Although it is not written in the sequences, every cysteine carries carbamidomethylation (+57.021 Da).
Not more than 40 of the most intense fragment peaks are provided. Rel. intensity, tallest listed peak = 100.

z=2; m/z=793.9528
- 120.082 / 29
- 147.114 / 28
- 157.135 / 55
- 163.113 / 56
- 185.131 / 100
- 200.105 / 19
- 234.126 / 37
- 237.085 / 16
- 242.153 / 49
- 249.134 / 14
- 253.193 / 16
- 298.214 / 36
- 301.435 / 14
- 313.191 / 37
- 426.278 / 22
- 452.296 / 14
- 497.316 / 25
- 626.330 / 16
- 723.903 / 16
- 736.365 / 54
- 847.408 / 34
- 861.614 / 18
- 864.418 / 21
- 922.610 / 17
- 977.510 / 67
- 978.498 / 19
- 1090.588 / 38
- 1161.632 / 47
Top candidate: ALLQAILQTEDMLK
Probability: 99%
Mods: none | Formula: C70H123N17O22S | Monoisotopic mass: 1585.8749 Da | Matched intensity: 69% | Protein match: Desmoplakin (DSP, P15924) | Taxon: Homo sapiens | Precursor neutral mass: 1585.891 Da
Fragment matches:
* 147.114 = y1
* 736.365 = y6
* 864.418 = y7
* 977.510 = y8
* 1090.588 = y9
* 1161.632 = y10
* 185.131 = b2
* 298.214 = b3
* 426.278 = b4
* 497.316 = b5
* 847.408 = y7-17
* 157.135 = a2
* 200.105 = int QA
* 242.153 = int LQ
* 313.191 = int LQA

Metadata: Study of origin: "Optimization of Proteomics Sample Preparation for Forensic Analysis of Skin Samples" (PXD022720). This sample is of Homo sapiens origin. Experimental condition: material: epidermal skin (pooled from donors); extract: ProteaseMAX surfactant; time: 16 h trypsin digestion; digestion temperature: 37 °C. The protease here was trypsin. Mass spectrometer: Q Exactive.